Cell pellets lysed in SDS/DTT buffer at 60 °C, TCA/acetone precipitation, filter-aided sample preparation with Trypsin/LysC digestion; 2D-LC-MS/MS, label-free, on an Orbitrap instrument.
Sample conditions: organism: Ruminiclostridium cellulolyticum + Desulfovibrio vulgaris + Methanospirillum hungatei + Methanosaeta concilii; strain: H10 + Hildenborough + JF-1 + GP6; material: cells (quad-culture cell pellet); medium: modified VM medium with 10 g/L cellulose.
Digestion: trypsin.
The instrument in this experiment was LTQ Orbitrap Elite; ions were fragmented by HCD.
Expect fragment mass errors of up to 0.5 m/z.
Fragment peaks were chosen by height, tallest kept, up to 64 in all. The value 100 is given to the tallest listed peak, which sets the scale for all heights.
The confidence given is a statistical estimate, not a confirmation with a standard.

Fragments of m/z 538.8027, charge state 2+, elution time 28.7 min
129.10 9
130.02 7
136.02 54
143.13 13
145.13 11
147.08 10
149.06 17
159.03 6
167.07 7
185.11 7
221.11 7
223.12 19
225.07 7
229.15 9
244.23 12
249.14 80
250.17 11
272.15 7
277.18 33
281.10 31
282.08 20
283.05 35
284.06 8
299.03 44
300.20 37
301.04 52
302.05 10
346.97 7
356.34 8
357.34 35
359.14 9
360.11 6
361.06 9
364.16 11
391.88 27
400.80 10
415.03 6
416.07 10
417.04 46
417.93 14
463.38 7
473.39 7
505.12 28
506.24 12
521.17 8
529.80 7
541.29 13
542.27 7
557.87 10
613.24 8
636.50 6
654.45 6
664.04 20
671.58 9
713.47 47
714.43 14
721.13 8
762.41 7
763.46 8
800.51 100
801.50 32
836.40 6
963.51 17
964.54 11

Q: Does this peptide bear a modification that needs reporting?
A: None to report.

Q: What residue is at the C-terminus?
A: Lysine, symbol K.

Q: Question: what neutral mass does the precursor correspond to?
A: Applying (m/z − 1.00728) × 2 yields 1075.591 Da.

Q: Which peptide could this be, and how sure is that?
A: LYSPQEVLK [0.95]

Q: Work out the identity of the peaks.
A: y7+ (800.51) | a2+ (249.14) | immonium Y (136.02) | y6+ (713.47) | y6++ (357.34) | b2+ (277.18) | y7+ isotope (801.50) | y8+ (963.51) | y6+ isotope (714.43) | b3+ (364.16) | y8+ isotope (964.54) | y7++ (400.80) | y1+ (147.08) | y1-H2O+ (129.10) | y3+ (359.14) | prec-H2O++ (529.80)